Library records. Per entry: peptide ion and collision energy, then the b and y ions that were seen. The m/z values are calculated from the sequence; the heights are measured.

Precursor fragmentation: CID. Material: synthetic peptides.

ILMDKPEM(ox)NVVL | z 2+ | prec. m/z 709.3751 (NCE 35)
227.175:3 "b2+"
231.170:8 "y2+"
330.239:1 "y3+"
358.216:2 "b3+"
414.220:1 "b7++"
444.282:1 "y4+"
473.243:8 "b4+"
473.257:8 "y8++"
530.771:2 "y9++"
544.759:5 "b9++"
591.317:1 "y5+"
594.294:94 "b10++"
596.291:7 "y10++"
601.338:15 "b5+"
643.828:100 "b11++"
652.833:2 "y11++"
698.391:1 "b6+"
817.412:7 "y7+"
827.433:1 "b7+"
945.507:3 "y8+"
974.469:3 "b8+"
1060.534:6 "y9+"
1088.511:3 "b9+"
1187.580:26 "b10+"
1191.575:6 "y10+"
1286.648:1 "b11+"
1304.659:1 "y11+"

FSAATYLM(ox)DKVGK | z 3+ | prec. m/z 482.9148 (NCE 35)
147.113:1 "y1+"
204.134:1 "y2+"
216.152:1 "y4++"
235.108:16 "b2+"
303.203:1 "y3+"
306.145:1 "b3+"
347.184:1 "y6++"
377.182:3 "b4+"
403.726:2 "y7++"
431.298:2 "y4+"
478.230:1 "b5+"
485.257:1 "y8++"
535.781:20 "y9++"
546.325:2 "y5+"
571.300:19 "y10++"
606.818:100 "y11++"
622.305:1 "b11++"
641.293:9 "b6+"
650.334:75 "y12++"
650.816:75 "b12++"
693.360:2 "y6+"
754.377:2 "b7+"
806.444:1 "y7+"
901.412:1 "b8+"
969.507:1 "y8+"
1016.439:1 "b9+"
1070.555:1 "y9+"
1144.534:1 "b10+"

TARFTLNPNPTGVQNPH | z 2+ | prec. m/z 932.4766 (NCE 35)
329.193:3 "b3+"
367.172:5 "y3+"
425.214:1 "y8++"
451.248:1 "b8++"
476.262:3 "b4+"
482.236:1 "y9++"
495.231:9 "y4+"
508.270:1 "b9++"
556.796:1 "b10++"
577.309:6 "b5+"
594.299:5 "y5+"
607.320:1 "b11++"
635.831:1 "b12++"
644.326:1 "y12++"
651.321:21 "y6+"
685.365:4 "b13++"
690.393:29 "b6+"
749.394:6 "b14++"
752.369:5 "y7+"
768.384:1 "y14++"
804.436:100 "b7+"
806.416:16 "b15++"
846.434:25 "y15++"
849.421:61 "y8+"
854.942:13 "b16++"
881.953:2 "y16++"
901.489:33 "b8+"
963.464:7 "y9+"
1015.532:89 "b9+"
1060.517:84 "y10+"
1112.585:7 "b10+"
1174.560:28 "y11+"
1213.632:25 "b11+"
1270.654:10 "b12+"
1287.644:7 "y12+"
1369.722:40 "b13+"
1388.692:3 "y13+"
1497.781:31 "b14+"
1535.760:4 "y14+"
1611.824:87 "b15+"
1691.861:1 "y15+"
1708.877:2 "b16+"

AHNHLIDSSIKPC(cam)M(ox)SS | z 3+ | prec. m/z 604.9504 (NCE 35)
193.082:5 "y2+"
209.103:2 "b2+"
230.606:1 "b4++"
287.148:3 "b5++"
323.146:1 "b3+"
340.117:3 "y3+"
343.690:17 "b6++"
401.204:24 "b7++"
419.694:2 "y7++"
444.720:15 "b8++"
460.205:4 "b4+"
463.210:1 "y8++"
488.236:38 "b9++"
500.148:1 "y4+"
506.726:3 "y9++"
544.778:38 "b10++"
564.239:27 "y10++"
573.289:21 "b5+"
597.201:35 "y5+"
608.825:3 "b11++"
657.352:1 "b12++"
677.323:1 "y12++"
686.373:7 "b6+"
725.296:36 "y6+"
737.367:21 "b13++"
801.400:15 "b7+"
802.874:10 "y14++"
810.885:100 "b14++"
838.380:17 "y7+"
854.401:28 "b15++"
871.403:1 "y15++"
888.432:3 "b8+"
925.412:6 "y8+"
975.464:5 "b9+"
1012.444:5 "y9+"
1088.548:13 "b10+"
1127.471:9 "y10+"
1216.643:1 "b11+"
1240.555:1 "y11+"

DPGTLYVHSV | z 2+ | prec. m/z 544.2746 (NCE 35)
205.118:7 "y2+"
213.087:11 "b2+"
270.108:9 "b3+"
342.177:23 "y3+"
359.200:4 "y6++"
371.156:51 "b4+"
438.235:11 "y8++"
441.246:27 "y4+"
442.219:17 "b8++"
484.240:43 "b5+"
485.735:37 "b9++"
486.761:51 "y9++"
604.309:97 "y5+"
647.304:26 "b6+"
717.393:100 "y6+"
746.372:22 "b7+"
818.441:19 "y7+"
875.462:28 "y8+"
883.431:15 "b8+"
970.463:3 "b9+"
972.515:1 "y9+"

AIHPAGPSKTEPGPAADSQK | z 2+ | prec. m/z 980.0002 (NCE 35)
322.187:15 "b3+"
362.203:16 "y3+"
419.240:1 "b4+"
477.230:6 "y4+"
490.277:5 "b5+"
545.288:1 "b11++"
547.299:7 "b6+"
548.267:6 "y5+"
619.305:1 "y6+"
622.325:1 "b13++"
644.352:1 "b7+"
706.370:1 "b15++"
706.854:3 "y14++"
716.357:8 "y7+"
731.383:3 "b8+"
735.365:6 "y15++"
770.884:9 "y16++"
773.379:3 "y8+"
799.402:7 "b17++"
819.410:100 "y17++"
842.918:4 "b18++"
859.478:9 "b9+"
870.432:90 "y9+"
887.940:34 "y18++"
906.947:20 "b19++"
944.482:6 "y19++"
960.526:1 "b10+"
999.474:5 "y10+"
1089.569:67 "b11+"
1100.522:14 "y11+"
1186.621:2 "b12+"
1228.617:6 "y12+"
1243.643:5 "b13+"
1315.649:1 "y13+"
1340.696:1 "b14+"
1411.733:7 "b15+"
1412.702:19 "y14+"
1469.723:20 "y15+"
1482.770:9 "b16+"
1540.760:7 "y16+"
1597.797:24 "b17+"
1637.813:57 "y17+"
1684.829:2 "b18+"

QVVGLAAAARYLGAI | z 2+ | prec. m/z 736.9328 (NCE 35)
228.134:1 "b2+"
260.160:4 "y3+"
327.203:3 "b3+"
373.245:5 "y4+"
382.227:1 "y7++"
384.224:1 "b4+"
453.264:1 "y9++"
469.283:7 "b10++"
497.308:4 "b5+"
536.308:11 "y5+"
545.324:2 "y11++"
550.814:37 "b11++"
568.345:6 "b6+"
573.835:1 "y12++"
607.356:30 "b12++"
623.369:6 "y13++"
635.867:32 "b13++"
639.382:6 "b7+"
671.385:100 "b14++"
692.409:18 "y6+"
710.420:12 "b8+"
763.446:19 "y7+"
781.457:7 "b9+"
834.483:17 "y8+"
905.520:19 "y9+"
937.558:16 "b10+"
976.557:13 "y10+"
1089.641:2 "y11+"
1100.621:23 "b11+"
1146.663:7 "y12+"
1213.705:23 "b12+"
1245.731:5 "y13+"
1270.727:3 "b13+"
1341.764:2 "b14+"
1344.800:1 "y14+"

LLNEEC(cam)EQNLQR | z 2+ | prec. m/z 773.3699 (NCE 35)
227.175:3 "b2+"
303.178:39 "y2+"
341.218:9 "b3+"
394.206:1 "y6++"
416.262:36 "y3+"
470.261:14 "b4+"
474.222:2 "y7++"
530.305:77 "y4+"
538.743:4 "y8++"
599.304:21 "b5+"
603.264:4 "y9++"
658.363:50 "y5+"
660.286:97 "y10++"
716.828:23 "y11++"
759.334:10 "b6+"
787.406:37 "y6+"
888.377:14 "b7+"
947.436:100 "y7+"
1016.435:28 "b8+"
1076.479:70 "y8+"
1130.478:20 "b9+"
1205.521:30 "y9+"
1243.562:34 "b10+"
1319.564:26 "y10+"
1371.621:24 "b11+"
1432.649:1 "y11+"

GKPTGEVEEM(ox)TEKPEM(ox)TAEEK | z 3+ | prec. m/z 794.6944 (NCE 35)
276.155:11 "y2+"
283.176:2 "b3+"
384.224:2 "b4+"
405.198:3 "y3+"
427.184:1 "y7++"
441.246:2 "b5+"
475.710:8 "y8++"
476.235:4 "y4+"
539.758:26 "y9++"
570.288:8 "b6+"
577.283:4 "y5+"
588.266:1 "b11++"
604.279:2 "y10++"
652.787:3 "b12++"
654.803:9 "y11++"
669.357:7 "b7+"
716.835:17 "b13++"
724.318:9 "y6+"
728.321:21 "y12++"
765.361:1 "b14++"
798.399:1 "b8+"
829.883:9 "b15++"
853.361:2 "y7+"
857.363:33 "y14++"
903.400:5 "b16++"
906.898:35 "y15++"
927.442:10 "b9+"
950.414:100 "y8+"
953.924:3 "b17++"
971.419:20 "y16++"
1053.964:83 "b19++"
1074.477:5 "b10+"
1078.509:16 "y9+"
1163.027:1 "y20++"
1175.525:2 "b11+"
1207.551:3 "y10+"
1304.568:24 "b12+"
1308.599:3 "y11+"
1432.662:3 "b13+"
1455.634:2 "y12+"
1584.677:3 "y13+"
1713.719:1 "y14+"

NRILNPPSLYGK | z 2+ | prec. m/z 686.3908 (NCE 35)
204.134:4 "y2+"
271.151:4 "b2+"
332.687:1 "y6++"
354.711:1 "b6++"
367.198:18 "y3+"
381.213:1 "y7++"
384.235:3 "b3+"
403.238:1 "b7++"
438.235:1 "y8++"
446.754:2 "b8++"
480.282:8 "y4+"
494.777:5 "y9++"
497.319:17 "b4+"
503.296:3 "b9++"
551.319:1 "y10++"
567.314:4 "y5+"
584.827:5 "b10++"
611.362:100 "b5+"
613.338:3 "b11++"
664.366:10 "y6+"
708.415:6 "b6+"
761.419:83 "y7+"
805.468:1 "b7+"
875.462:14 "y8+"
892.500:9 "b8+"
988.546:5 "y9+"
1005.584:33 "b9+"
1101.630:5 "y10+"
1168.647:26 "b10+"
1225.669:12 "b11+"

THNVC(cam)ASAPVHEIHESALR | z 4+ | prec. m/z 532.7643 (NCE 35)
175.119:1 "y1+"
226.616:1 "b4++"
238.129:1 "y6+++"
239.114:6 "b2+"
275.824:1 "y7+++"
288.161:1 "y5++"
288.203:1 "y2+"
306.632:1 "b5++"
342.150:2 "b6++"
353.157:2 "b3+"
356.690:3 "y6++"
359.240:1 "y3+"
364.525:2 "y9+++"
385.666:5 "b7++"
392.186:1 "b11+++"
397.547:1 "y10+++"
413.233:9 "y7++"
421.185:5 "b8++"
429.898:48 "y11+++"
435.200:1 "b12+++"
446.272:4 "y4+"
452.225:3 "b4+"
453.577:6 "y12+++"
469.711:1 "b9++"
472.894:1 "b13+++"
477.754:2 "y8++"
482.588:5 "y13+++"
506.267:3 "y14+++"
518.581:3 "b14+++"
546.283:14 "y9++"
559.611:5 "y15+++"
561.595:3 "b15+++"
575.315:5 "y5+"
587.775:1 "b11++"
590.606:1 "b16+++"
592.633:4 "y16+++"
595.817:3 "y10++"
612.256:2 "b5+"
614.285:1 "b17+++"
630.648:16 "y17+++"
644.344:100 "y11++"
651.979:3 "b18+++"
652.296:3 "b12++"
676.334:1 "y18+++"
679.862:8 "y12++"
683.293:4 "b6+"
708.838:3 "b13++"
712.374:2 "y6+"
723.378:19 "y13++"
758.897:11 "y14++"
770.325:3 "b7+"
777.368:1 "b14++"
825.458:2 "y7+"
838.912:8 "y15++"
841.362:7 "b8+"
885.405:1 "b16++"
920.923:1 "b17++"
945.468:1 "y17++"
954.500:1 "y8+"
1037.483:1 "b10+"
1091.559:1 "y9+"
1287.680:1 "y11+"

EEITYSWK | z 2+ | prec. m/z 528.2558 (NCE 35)
259.092:6 "b2+"
292.147:1 "y4++"
333.192:17 "y2+"
342.671:1 "y5++"
372.177:3 "b3+"
399.213:14 "y6++"
420.224:100 "y3+"
463.735:4 "y7++"
473.224:4 "b4+"
583.287:61 "y4+"
636.288:1 "b5+"
684.335:56 "y5+"
723.320:1 "b6+"
797.419:13 "y6+"
909.399:3 "b7+"
926.462:2 "y7+"